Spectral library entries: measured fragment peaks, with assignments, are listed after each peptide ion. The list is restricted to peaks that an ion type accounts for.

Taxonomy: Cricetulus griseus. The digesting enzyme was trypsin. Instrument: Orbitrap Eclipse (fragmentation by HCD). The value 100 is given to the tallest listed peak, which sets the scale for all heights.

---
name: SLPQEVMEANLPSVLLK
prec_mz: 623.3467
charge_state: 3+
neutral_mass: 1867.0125
data:
  - x: 173.129
    RelativeIntensity: 62
    assignment: "a2"
  - x: 186.088
    RelativeIntensity: 5
    assignment: "int. AN"
  - x: 201.124
    RelativeIntensity: 25
    assignment: "b2"
  - x: 226.119
    RelativeIntensity: 12
    assignment: "int. PQ"
  - x: 260.198
    RelativeIntensity: 6
    assignment: "y2"
  - x: 261.091
    RelativeIntensity: 4
    assignment: "int. ME"
  - x: 266.150
    RelativeIntensity: 5
    assignment: "int. PSV-H2O"
  - x: 284.161
    RelativeIntensity: 7
    assignment: "int. PSV"
  - x: 328.722
    RelativeIntensity: 18
    assignment: "y6^2"
  - x: 355.162
    RelativeIntensity: 17
    assignment: "int. PQE"
  - x: 373.282
    RelativeIntensity: 7
    assignment: "y3"
  - x: 397.246
    RelativeIntensity: 11
    assignment: "int. LPSV"
  - x: 426.236
    RelativeIntensity: 4
    assignment: "b4"
  - x: 446.171
    RelativeIntensity: 3
    assignment: "int. MEAN"
  - x: 454.231
    RelativeIntensity: 21
    assignment: "int. PQEV"
  - x: 510.330
    RelativeIntensity: 7
    assignment: "int. PSVLL"
  - x: 537.269
    RelativeIntensity: 4
    assignment: "b5-H2O"
  - x: 559.383
    RelativeIntensity: 8
    assignment: "y5"
  - x: 585.272
    RelativeIntensity: 9
    assignment: "int. PQEVM"
  - x: 636.336
    RelativeIntensity: 5
    assignment: "b6-H2O"
  - x: 654.347
    RelativeIntensity: 6
    assignment: "b6"
  - x: 656.436
    RelativeIntensity: 100
    assignment: "y6"
  - x: 714.314
    RelativeIntensity: 13
    assignment: "int. PQEVME"
  - x: 769.519
    RelativeIntensity: 10
    assignment: "y7"
  - x: 834.456
    RelativeIntensity: 6
    assignment: "y15^2"
  - x: 883.563
    RelativeIntensity: 15
    assignment: "y8"
  - x: 937.574
    RelativeIntensity: 3
    assignment: "y9-NH3"
  - x: 954.600
    RelativeIntensity: 8
    assignment: "y9"
  - x: 985.470
    RelativeIntensity: 4
    assignment: "b9"
  - x: 1066.618
    RelativeIntensity: 3
    assignment: "y10-NH3"
  - x: 1083.642
    RelativeIntensity: 5
    assignment: "y10"
  - x: 1099.511
    RelativeIntensity: 3
    assignment: "b10"
  - x: 1214.681
    RelativeIntensity: 3
    assignment: "y11"
Assignment confidence: almost certain

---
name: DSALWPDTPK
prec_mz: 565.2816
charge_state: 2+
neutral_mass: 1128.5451
data:
  - x: 129.102
    RelativeIntensity: 15
    assignment: "y1-H2O"
  - x: 130.086
    RelativeIntensity: 7
    assignment: "y1-NH3"
  - x: 147.113
    RelativeIntensity: 13
    assignment: "y1"
  - x: 159.092
    RelativeIntensity: 19
    assignment: "W immonium"
  - x: 175.072
    RelativeIntensity: 11
    assignment: "a2"
  - x: 185.056
    RelativeIntensity: 30
    assignment: "b2-H2O"
  - x: 203.067
    RelativeIntensity: 15
    assignment: "b2"
  - x: 244.166
    RelativeIntensity: 20
    assignment: "y2"
  - x: 256.093
    RelativeIntensity: 63
    assignment: "b3-H2O"
  - x: 272.175
    RelativeIntensity: 5
    assignment: "int. LW-CO"
  - x: 274.104
    RelativeIntensity: 50
    assignment: "b3"
  - x: 300.172
    RelativeIntensity: 6
    assignment: "int. LW"
  - x: 314.135
    RelativeIntensity: 7
    assignment: "int. PDT"
  - x: 345.214
    RelativeIntensity: 13
    assignment: "y3"
  - x: 359.194
    RelativeIntensity: 7
    assignment: "a4"
  - x: 363.678
    RelativeIntensity: 5
    assignment: "y6-NH3^2"
  - x: 387.189
    RelativeIntensity: 16
    assignment: "b4"
  - x: 500.215
    RelativeIntensity: 6
    assignment: "int. WPDT"
  - x: 539.284
    RelativeIntensity: 11
    assignment: "y5-H2O"
  - x: 557.295
    RelativeIntensity: 100
    assignment: "y5"
  - x: 573.269
    RelativeIntensity: 8
    assignment: "b5"
  - x: 725.362
    RelativeIntensity: 9
    assignment: "y6-H2O"
  - x: 743.374
    RelativeIntensity: 83
    assignment: "y6"
  - x: 856.458
    RelativeIntensity: 25
    assignment: "y7"
  - x: 927.495
    RelativeIntensity: 11
    assignment: "y8"
Assignment confidence: almost certain